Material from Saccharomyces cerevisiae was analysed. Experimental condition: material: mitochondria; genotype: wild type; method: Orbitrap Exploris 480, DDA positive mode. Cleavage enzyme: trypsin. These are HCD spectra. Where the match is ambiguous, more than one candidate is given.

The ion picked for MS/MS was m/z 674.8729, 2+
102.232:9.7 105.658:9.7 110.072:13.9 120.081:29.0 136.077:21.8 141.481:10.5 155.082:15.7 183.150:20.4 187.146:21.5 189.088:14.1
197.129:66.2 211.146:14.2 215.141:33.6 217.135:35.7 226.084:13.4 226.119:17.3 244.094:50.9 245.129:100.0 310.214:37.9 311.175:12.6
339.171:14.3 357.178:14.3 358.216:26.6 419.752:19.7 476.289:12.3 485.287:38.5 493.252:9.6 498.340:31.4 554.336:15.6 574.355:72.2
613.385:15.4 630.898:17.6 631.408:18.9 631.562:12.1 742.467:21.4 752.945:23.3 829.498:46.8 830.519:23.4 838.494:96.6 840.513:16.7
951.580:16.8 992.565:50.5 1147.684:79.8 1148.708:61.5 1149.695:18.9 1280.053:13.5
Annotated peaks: 244.094 b2+ | 992.565 y8+ | 829.498 y7+ | 498.340 y4+ | 136.077 imm. Y | 742.467 y6+ | 357.178 b3+ | 339.171 b3-H2O+ | 226.084 b2-H2O+
Leading candidate: ENIYSLMPIIR - 99%
Modified residues: none | Error: +6.8 ppm | Cleavages seen: 5 of 10 | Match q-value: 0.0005 | Taxon: Saccharomyces cerevisiae | Neutral mass: 1347.731 Da | Order taken from the database: E1-N2, L6-M7, P8-R11